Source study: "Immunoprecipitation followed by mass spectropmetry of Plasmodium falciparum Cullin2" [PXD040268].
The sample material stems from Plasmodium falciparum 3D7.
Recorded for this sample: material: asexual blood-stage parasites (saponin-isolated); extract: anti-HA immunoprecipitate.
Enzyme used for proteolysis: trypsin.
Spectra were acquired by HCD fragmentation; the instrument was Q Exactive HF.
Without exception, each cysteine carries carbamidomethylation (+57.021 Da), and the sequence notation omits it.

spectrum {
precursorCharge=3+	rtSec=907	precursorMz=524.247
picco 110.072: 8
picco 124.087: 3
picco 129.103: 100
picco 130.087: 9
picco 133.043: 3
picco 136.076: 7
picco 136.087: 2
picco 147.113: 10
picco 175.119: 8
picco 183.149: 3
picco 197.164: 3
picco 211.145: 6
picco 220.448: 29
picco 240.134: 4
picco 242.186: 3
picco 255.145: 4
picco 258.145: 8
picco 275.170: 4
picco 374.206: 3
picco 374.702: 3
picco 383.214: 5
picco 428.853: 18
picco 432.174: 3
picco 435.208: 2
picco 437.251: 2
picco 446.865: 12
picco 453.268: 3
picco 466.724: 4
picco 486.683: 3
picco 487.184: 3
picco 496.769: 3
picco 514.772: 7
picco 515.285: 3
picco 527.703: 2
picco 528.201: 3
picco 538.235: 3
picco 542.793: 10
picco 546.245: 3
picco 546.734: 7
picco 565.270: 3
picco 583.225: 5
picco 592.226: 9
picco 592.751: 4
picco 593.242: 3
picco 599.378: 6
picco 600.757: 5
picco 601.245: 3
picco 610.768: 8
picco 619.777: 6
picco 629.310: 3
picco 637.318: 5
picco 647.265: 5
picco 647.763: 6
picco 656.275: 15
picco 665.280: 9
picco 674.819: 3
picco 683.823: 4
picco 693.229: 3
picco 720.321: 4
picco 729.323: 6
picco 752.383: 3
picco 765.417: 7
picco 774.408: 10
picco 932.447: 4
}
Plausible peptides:
  LKECCDKPLLEK + a calcium ion in place of two protons (+37.947 Da) (site open) (0.90)
Source protein: Albumin (ALB, P02769); Position in protein: 298-309
Peak labels: 129.103 -> y1-H2O, 656.275 -> y10-H2O++, 147.113 -> y1, 130.087 -> y1-NH3, 665.280 -> y10++, 765.417 -> y6, 729.323 -> y11++, 600.757 -> y9++, 637.318 -> y5, 383.214 -> y6++, 720.321 -> y11-H2O++, 374.206 -> y6-H2O++, 374.702 -> y6-NH3++, 629.310 -> b10++, 133.043 -> imm C(cam), 242.186 -> b2